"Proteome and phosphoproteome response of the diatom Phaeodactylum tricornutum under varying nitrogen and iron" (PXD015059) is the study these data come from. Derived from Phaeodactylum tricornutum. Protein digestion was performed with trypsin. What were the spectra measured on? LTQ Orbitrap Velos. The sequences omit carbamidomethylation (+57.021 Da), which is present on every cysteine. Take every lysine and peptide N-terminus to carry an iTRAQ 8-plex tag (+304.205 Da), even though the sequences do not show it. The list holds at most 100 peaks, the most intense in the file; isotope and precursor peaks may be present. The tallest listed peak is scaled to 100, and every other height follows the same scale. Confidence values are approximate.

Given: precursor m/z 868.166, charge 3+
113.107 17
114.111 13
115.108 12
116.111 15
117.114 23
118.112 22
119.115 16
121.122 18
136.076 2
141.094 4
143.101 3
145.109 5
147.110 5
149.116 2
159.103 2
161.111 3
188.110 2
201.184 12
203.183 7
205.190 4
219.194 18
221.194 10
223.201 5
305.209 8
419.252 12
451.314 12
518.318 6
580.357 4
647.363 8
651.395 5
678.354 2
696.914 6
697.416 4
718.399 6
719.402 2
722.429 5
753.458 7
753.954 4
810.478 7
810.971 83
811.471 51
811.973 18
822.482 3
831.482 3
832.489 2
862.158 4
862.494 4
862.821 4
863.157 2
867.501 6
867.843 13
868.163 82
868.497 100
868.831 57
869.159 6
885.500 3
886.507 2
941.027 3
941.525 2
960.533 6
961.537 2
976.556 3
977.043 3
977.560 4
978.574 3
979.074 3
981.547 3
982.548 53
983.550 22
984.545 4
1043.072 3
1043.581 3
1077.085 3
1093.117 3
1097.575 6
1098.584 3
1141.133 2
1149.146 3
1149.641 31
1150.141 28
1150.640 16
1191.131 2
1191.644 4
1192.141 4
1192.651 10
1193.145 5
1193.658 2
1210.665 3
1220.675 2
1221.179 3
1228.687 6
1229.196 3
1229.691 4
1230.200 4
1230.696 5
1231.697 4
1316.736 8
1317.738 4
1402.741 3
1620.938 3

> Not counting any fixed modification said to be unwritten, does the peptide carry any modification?
Modifications to report: none.

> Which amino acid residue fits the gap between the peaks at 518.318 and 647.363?
Subtraction gives 129.045, which matches the residue mass of glutamate (E) (129.043).

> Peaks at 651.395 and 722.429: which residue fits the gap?
For a gap of 71.034, the match is alanine (A), with residue mass 71.037.

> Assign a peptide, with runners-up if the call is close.
NVEALEKLDPYAAEK (99%)

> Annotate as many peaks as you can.
ion	m/z
y1 +K	451.314
y2 +E	580.357
y3 +A	651.395
y4 +A	722.429
y5 +Y	885.500
y6 +P	982.548
y7 +D	1097.575
y8 +L	1210.665
y13 2+	1043.072
b1 +N	419.252
b2 +V	518.318
b3 +E	647.363
b4 +A	718.399
b5 +L	831.482
b6 +E	960.533
b7 2+ +K	696.914
b8 2+ +L	753.458
b9 +D	1620.938
b9 2+	810.971
b11 2+ +PY	941.027
b12 2+ +A	976.556
y8-H2O	1192.651
precursor-H2O 3+	862.158
precursor 3+	868.163
imm Y	136.076
tag ion	305.209
reporter ion	113.107
reporter ion	114.111
reporter ion	115.108
reporter ion	116.111
reporter ion	117.114
reporter ion	118.112
reporter ion	119.115
reporter ion	121.122
b7 2+ isotope	697.416
b4 isotope	719.402
b8 2+ isotope	753.954
b9 2+ isotope	811.471
b9 2+ 2nd isotope	811.973
b5 isotope	832.489
precursor-H2O 3+ isotope	862.494
precursor-H2O 3+ 2nd isotope	862.821
precursor-H2O 3+ 3rd isotope	863.157
precursor 3+ isotope	868.497
precursor 3+ 2nd isotope	868.831
precursor 3+ 3rd isotope	869.159
y5 isotope	886.507
b11 2+ isotope	941.525
b6 isotope	961.537
y6 isotope	983.550
y6 2nd isotope	984.545
y13 2+ isotope	1043.581
y7 isotope	1098.584
y8-H2O isotope	1193.658

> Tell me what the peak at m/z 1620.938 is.
The m/z 1620.938 peak is b9, meaning the first 9 residues (NVEALEKLD), charge 1+.

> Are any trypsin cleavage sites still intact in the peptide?
1 (after K7).